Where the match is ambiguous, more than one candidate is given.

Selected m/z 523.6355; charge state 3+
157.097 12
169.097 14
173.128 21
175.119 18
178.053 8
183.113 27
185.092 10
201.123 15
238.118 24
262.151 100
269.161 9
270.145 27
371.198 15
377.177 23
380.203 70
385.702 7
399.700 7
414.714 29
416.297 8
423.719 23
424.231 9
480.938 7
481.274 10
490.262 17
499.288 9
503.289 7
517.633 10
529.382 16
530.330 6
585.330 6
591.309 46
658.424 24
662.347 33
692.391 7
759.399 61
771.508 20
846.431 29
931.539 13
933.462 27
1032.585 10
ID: K[+57.0215]TLHTC[+57.0215]LELLRK
ID confidence: leaning, 80%
Alternatives: [+57.0215]-KTLHTC[+57.0215]LELLRK - doubtful, 10%
The fragments leave the site open.
From protein: Double-strand break repair protein MRE11 (MRE11, P49959); Residues: 70-81; Taxon: Homo sapiens
Peak annotations, taking the likeliest candidate: 416.297 = y3; 529.382 = y4; 658.424 = y5; 771.508 = y6; 931.539 = y7; 1032.585 = y8; 585.330 = y9(2+); 692.391 = y11(2+); 269.161 = b4(2+); 399.700 = b6(2+); 270.145 = b2-NH3; 517.633 = precursor-H2O(3+)

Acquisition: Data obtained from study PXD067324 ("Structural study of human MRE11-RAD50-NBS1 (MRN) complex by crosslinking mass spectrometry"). The sample was obtained from Homo sapiens. Crosslinking mass spectrometry of purified recombinant human MRE11-RAD50-NBS1 (MRN) complex bound to DNA in the presence of ATM, to support cryo-EM structural models of DNA end sensing. One crosslinked gel sample was injected twice with two stepped collision energy settings. Sample details: material: purified recombinant MRN complex with ATM and DNA; strain: Expi293F (expression host); treatment: BS3 crosslinking with 80 bp dsDNA, ATP and ATM; extract: in-gel trypsin digest. The digestion used trypsin. Spectra were acquired on Orbitrap Exploris 480. Processing: isotope clusters collapsed and converted to charge 1; other peaks left as measured.